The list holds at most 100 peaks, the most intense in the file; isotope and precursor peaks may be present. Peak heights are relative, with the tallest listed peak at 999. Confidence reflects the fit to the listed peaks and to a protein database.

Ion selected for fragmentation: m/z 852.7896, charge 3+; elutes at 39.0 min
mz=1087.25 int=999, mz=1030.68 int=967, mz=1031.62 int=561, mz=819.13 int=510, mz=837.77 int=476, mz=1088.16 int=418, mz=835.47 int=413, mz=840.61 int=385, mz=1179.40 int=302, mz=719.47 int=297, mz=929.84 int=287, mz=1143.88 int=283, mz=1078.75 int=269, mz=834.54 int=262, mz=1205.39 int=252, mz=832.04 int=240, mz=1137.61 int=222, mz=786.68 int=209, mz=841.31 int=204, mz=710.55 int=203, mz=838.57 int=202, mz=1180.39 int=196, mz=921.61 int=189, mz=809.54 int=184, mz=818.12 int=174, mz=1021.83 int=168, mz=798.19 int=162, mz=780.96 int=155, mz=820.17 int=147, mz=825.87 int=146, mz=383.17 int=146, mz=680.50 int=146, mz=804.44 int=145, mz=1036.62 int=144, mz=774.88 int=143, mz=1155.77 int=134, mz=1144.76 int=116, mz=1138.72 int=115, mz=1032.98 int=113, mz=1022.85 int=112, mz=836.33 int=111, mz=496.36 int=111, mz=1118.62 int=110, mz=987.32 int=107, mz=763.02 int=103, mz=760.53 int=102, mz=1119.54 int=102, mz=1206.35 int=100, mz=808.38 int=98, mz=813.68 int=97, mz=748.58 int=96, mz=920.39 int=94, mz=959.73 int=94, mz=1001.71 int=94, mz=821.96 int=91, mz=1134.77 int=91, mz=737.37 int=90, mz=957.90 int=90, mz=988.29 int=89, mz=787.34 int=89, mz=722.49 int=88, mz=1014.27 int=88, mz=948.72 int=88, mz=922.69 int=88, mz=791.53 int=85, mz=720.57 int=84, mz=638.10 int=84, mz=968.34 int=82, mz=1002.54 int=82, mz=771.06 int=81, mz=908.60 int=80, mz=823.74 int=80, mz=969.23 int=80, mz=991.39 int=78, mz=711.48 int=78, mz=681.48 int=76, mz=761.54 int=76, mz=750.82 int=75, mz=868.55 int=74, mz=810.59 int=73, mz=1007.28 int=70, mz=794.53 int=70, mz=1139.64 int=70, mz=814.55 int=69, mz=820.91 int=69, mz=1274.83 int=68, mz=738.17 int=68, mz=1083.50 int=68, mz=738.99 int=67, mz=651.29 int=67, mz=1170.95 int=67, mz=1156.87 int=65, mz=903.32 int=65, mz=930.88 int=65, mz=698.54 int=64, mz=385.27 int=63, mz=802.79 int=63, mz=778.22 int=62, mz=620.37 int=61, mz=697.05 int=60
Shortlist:
* TPALISDYKEYHTDTTVKFVVK selected as M+1: 99%
PTMs: none
Monoisotopic mass: 2554.3319 Da
Intensity explained: 38%
From protein: DNA topoisomerase 2-beta (TOP2B, Q02880)
Location: 971-992
Marked peaks: 383.17 [b4], 496.36 [b5], 620.37 [y5], 638.10 [y11^2], 698.54 [b7], 719.47 [y6 or y12^2], 760.53 [b13^2], 818.12 [b14^2], 819.13 [y21^3], 868.55 [b15^2], 921.61 [y8], 922.69 [y8+i], 929.84 [y15^2], 987.32 [y16^2], 1030.68 [y17^2], 1036.62 [y9], 1087.25 [y18^2], 1118.62 [b10], 1137.61 [y10], 1138.72 [y10+i], 1143.88 [y19^2], 1155.77 [b20^2], 1179.40 [y20^2], 1205.39 [b21^2], 1274.83 [y11]

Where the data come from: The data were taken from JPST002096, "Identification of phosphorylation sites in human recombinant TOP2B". Sample from Homo sapiens. Experimental condition: strain: HEK293 (protein source); material: recombinant deubiquitinated TOP2B protein, gel band; treatment: none (ERK storage buffer); method: nano C18 LC-MS/MS, LTQ-Orbitrap Velos Pro, CID top-10. Cleaved with trypsin. Precursors were fragmented using CID. MS2 resolution: low (0.5 m/z tolerance).